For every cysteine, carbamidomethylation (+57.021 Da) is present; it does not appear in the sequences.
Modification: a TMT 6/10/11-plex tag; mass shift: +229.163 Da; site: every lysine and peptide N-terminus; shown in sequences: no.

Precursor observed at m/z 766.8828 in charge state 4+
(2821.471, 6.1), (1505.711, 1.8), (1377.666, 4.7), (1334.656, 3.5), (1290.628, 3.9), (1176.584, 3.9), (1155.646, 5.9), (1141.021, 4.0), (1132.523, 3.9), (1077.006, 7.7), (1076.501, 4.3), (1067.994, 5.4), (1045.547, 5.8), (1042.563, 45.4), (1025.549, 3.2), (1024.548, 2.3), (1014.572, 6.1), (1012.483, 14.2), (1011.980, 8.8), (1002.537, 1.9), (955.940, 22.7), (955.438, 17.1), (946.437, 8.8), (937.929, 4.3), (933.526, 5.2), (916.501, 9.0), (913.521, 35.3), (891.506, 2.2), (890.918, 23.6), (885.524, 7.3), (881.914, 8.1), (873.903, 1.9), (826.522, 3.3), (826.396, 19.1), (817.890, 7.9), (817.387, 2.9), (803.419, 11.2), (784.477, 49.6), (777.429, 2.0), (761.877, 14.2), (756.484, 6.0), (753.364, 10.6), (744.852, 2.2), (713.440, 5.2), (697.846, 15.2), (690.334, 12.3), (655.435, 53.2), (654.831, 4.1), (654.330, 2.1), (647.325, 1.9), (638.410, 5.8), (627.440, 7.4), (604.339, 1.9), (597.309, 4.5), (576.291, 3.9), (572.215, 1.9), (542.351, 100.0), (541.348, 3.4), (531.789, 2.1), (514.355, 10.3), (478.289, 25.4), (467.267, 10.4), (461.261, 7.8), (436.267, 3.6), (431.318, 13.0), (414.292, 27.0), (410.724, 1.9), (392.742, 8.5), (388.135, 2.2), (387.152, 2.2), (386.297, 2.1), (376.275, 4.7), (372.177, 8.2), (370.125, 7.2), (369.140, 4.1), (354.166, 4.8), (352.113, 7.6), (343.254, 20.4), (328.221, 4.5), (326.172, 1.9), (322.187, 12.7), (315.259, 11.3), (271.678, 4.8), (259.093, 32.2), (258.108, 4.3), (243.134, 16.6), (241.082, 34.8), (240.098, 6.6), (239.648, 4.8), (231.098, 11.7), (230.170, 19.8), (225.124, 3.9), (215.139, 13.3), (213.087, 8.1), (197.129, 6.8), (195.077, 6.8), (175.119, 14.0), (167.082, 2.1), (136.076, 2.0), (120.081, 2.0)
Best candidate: IAQLEEELEEEQSNMELLNDRFR, 0.99
Monoisotopic mass: 3063.5022 Da
Precursor error: -0.0 ppm
Share of listed intensity explained: 88%
Protein's organism: Homo sapiens
Order not shown by the fragments: L18-D20
Fragment matches: 175.12: y1 | 322.19: y2 | 478.29: y3 | 239.65: y3++ | 410.72: y6++ | 933.53: y7 | 467.27: y7++ | 531.79: y8++ | 597.31: y9++ | 654.33: y10++ | 697.85: y11++ | 761.88: y12++ | 826.40: y13++ | 890.92: y14++ | 955.44: y15++ | 1011.98: y16++ | 1076.50: y17++ | 1141.02: y18++ | 343.25: b1 | 414.29: b2 | 542.35: b3 | 655.44: b4 | 784.48: b5 | 913.52: b6 | 1042.56: b7 | 1155.65: b8 | 461.26: y3-NH3 | 576.29: y4-NH3 | 690.33: y5-NH3 | 803.42: y6-NH3 | 916.50: y7-NH3 | 1045.55: y8-NH3 | 1176.58: y9-NH3 | 1290.63: y10-NH3 | 1377.67: y11-NH3 | 1505.71: y12-NH3 | 753.36: y12-NH3++ | 817.39: y13-H2O++ | 817.89: y13-NH3++ | 881.91: y14-H2O++ | 946.44: y15-H2O++ | 1067.99: y17-NH3++ | 638.41: b4-NH3 | 1024.55: b7-H2O | 315.26: a1 | 386.30: a2 | 514.36: a3 | 627.44: a4 | 756.48: a5 | 885.52: a6 | 1014.57: a7 | 215.14: int(LE-CO) | 225.12: int(LE-H2O) | 231.10: int(EE-CO) | 240.10: int(EQ-H2O) | 241.08: int(EE-H2O) | 243.13: int(LE) | 258.11: int(EQ) | 259.09: int(EE) | 354.17: int(LEE-H2O) | 369.14: int(EEQ-H2O) | 370.13: int(EEE-H2O) | 372.18: int(LEE) | 387.15: int(EEQ) | 388.14: int(EEE) | 120.08: imm F | 230.17: intact tag | 955.94: y15++ M+1 | 1012.48: y16++ M+1 | 1077.01: y17++ M+1

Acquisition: Species sampled: Homo sapiens. Sample details: material: lung tissue; clinical group: never-smoker lung adenocarcinoma without EGFR or ALK alteration; extract: tryptic peptides, high-pH reversed-phase fraction, global proteome; fraction: 13. Cleaved with trypsin. Instrument and fragmentation method: Q Exactive, HCD.